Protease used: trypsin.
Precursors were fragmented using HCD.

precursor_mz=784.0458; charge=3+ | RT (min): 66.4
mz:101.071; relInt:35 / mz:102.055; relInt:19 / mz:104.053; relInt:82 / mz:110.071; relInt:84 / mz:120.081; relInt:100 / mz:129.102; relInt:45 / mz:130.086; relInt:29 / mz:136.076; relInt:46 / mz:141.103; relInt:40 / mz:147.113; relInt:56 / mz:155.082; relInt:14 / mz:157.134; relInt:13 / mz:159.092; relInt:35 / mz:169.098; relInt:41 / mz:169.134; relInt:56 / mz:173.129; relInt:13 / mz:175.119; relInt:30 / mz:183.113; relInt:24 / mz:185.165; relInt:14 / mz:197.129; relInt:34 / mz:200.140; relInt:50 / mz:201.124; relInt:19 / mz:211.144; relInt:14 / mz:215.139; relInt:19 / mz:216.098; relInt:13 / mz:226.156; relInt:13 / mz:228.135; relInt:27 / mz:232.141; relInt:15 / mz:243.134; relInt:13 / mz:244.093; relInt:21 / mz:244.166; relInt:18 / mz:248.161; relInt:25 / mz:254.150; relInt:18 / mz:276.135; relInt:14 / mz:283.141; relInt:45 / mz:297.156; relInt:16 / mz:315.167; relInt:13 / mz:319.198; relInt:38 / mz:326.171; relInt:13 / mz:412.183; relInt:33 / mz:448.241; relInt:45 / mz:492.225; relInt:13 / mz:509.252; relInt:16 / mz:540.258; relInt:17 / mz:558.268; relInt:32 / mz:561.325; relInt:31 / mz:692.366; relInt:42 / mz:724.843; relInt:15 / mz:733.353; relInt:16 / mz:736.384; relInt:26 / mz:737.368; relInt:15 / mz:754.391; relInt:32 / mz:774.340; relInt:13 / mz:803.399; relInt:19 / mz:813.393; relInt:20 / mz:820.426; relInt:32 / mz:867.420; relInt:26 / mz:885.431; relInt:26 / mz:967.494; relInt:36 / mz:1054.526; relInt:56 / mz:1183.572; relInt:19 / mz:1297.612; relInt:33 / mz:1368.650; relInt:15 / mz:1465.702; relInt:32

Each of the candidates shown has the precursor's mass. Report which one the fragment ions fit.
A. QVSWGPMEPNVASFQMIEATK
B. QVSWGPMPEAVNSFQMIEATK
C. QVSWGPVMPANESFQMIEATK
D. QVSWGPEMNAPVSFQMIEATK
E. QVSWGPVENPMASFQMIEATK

Result: C, QVSWGPVMPANESFQMIEATK. Counting the matched b and y ions gives 12 for A, 12 for B, 19 for C, 12 for D and 13 for E.

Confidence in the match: 99%
Matched peaks:
* 120.081 = Imm-F
* 104.053 = Imm-M
* 169.134 = PV-CO internal
* 1054.526 = y9
* 147.113 = y1
* 200.140 = a2
* 129.102 = y1-H2O
* 283.141 = PAN internal
* 448.241 = y4
* 692.366 = y6
* 169.098 = PA internal
* 141.103 = PA-CO internal
* 319.198 = y3
* 967.494 = y8
* 159.092 = Imm-W
* 101.071 = a1
* 197.129 = PV internal
* 1297.612 = y11
* 412.183 = PANE internal
* 1465.702 = y13
* 754.391 = b7
* 820.426 = y7
* 558.268 = b5
* 561.325 = y5
* 130.086 = y1-NH3
* 228.135 = b2
* 736.384 = b7-H2O
* 885.431 = b8
* 867.420 = b8-H2O
* 248.161 = y2
* 244.093 = NE internal
* 1183.572 = y10
* 102.055 = Imm-E
* 215.139 = IE-CO internal
* 803.399 = y7-NH3
* 254.150 = GPV internal
* 540.258 = b5-H2O
* 733.353 = y13 2+
* 297.156 = b3-H2O
* 1368.650 = y12
* 737.368 = b7-NH3
* 724.843 = y13-NH3 2+
* 155.082 = GP internal
* 276.135 = FQ internal
* 216.098 = NE-CO internal
* 243.134 = IE internal
* 315.167 = b3